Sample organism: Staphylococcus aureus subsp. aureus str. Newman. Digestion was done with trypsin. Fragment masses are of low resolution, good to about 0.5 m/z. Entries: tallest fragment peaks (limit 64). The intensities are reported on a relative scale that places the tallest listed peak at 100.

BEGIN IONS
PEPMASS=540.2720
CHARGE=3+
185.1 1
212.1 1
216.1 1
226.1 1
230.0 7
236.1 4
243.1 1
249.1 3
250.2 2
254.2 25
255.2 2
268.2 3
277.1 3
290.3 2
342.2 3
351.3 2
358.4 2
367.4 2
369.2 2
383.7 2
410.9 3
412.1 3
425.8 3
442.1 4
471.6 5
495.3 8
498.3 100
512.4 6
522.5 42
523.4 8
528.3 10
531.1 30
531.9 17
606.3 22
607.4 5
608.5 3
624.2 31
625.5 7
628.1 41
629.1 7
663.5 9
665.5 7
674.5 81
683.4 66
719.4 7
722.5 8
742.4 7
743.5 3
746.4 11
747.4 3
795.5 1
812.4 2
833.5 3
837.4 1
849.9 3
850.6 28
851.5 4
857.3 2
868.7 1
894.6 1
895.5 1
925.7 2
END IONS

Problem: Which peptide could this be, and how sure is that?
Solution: ENEK(+8)DIK(+8)DFDDVK(+8)
Match confidence: 0.99

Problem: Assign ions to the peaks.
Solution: y2-H2O (236.1); y2 (254.2); y8++ (498.3); b5-H2O (606.3); b5-H2O 13C (607.4); b5 or y10++ (624.2); b11-H2O++ (674.5); b11++ (683.4); b6-H2O (719.4); y6 (746.4); y6 13C (747.4)

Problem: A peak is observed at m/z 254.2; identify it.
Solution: The annotation at m/z 254.2 is y2, which stands for the last 2 residues (VK), charge 1+.

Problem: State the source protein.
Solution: Amino acid ABC transporter, amino acid-binding protein (NWMN_2313, A0A0H3KAB2), residues 127 to 139.

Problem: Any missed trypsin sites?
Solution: The peptide contains none.